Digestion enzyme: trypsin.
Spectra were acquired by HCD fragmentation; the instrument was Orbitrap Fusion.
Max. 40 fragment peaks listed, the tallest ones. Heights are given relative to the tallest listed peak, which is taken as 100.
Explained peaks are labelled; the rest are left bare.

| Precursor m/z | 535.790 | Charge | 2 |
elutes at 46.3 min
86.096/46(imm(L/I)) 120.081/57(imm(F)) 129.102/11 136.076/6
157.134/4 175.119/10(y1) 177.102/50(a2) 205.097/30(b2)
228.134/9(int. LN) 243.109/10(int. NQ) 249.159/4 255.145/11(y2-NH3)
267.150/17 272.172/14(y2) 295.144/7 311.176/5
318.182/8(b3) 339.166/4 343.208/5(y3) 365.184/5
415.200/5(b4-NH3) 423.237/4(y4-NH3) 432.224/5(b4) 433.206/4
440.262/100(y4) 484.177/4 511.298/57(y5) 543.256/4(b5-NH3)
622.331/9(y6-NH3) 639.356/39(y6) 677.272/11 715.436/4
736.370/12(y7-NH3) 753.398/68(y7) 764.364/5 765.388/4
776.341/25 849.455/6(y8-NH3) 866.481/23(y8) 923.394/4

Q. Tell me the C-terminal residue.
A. Arginine, written R.

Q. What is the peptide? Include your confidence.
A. GFLNQAPAPR
Reliability: 0.99

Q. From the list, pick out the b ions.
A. b2, b3 and b4.